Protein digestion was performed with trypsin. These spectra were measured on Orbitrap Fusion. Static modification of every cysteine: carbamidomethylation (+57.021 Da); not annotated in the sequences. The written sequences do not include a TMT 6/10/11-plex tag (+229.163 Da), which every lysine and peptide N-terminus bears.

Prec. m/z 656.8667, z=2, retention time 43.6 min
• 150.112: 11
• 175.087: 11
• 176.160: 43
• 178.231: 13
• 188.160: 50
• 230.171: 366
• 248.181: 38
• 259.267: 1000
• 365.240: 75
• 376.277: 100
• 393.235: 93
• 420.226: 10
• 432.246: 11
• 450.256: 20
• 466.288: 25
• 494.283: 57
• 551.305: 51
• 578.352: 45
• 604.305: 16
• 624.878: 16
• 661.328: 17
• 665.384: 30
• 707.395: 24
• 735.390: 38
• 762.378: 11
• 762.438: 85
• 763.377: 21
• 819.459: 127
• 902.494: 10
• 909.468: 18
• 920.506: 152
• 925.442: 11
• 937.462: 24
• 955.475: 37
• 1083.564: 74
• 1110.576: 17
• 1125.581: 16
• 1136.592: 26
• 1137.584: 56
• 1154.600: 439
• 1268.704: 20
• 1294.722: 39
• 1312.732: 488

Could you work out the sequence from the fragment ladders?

For the precursor at m/z 656.8667 in charge state 2+, the neutral mass is 1311.719 Da.

y series read C-terminus first; origin at water plus a proton (19.018):
y1 376.277: +357.259 = K(+229.16)
y ion 578.352: +202.075 = a gap consistent with A + M, or D + S
y ion 665.384: +87.032 = S
y ion 762.438: +97.054 = P
y ion 819.459: +57.021 = G
y ion 920.506: +101.047 = T
Going from the last y ion to the whole peptide (MH+): 392.22 = Y with the terminal +229.16

From the N-terminus, the b series, with one proton (1.007) as its origin:
b1 393.235: +392.228 = Y with the terminal +229.16
b2 494.283: +101.048 = T
b3 551.305: +57.022 = G
b5 735.390: +184.085 = a gap consistent with P + S
b ion 937.462: +202.072 = a gap consistent with A + M, or D + S
Whole peptide (MH+, less water) minus the last b ion: 357.25 = K(+229.16)

From these steps alone: YTGPS<202.072>K.

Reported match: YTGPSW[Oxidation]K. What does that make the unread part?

- W[Oxidation]: calculated 202.074, observed 202.072
Its calculated mass is 1311.723 Da, and the precursor gives 1311.719.

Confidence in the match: good, 90%
Annotated peaks: y1 376.277 | y2 578.352 | y3 665.384 | y4 762.438 | y5 819.459 | y6 920.506 | b1 393.235 | b2 494.283 | b3 551.305 | b5 735.390 | b6 937.462 | y6-H2O 902.494 | a1 365.240 | a2 466.288 | a5 707.395 | a6 909.468 | p 1312.732 | tag ion 230.171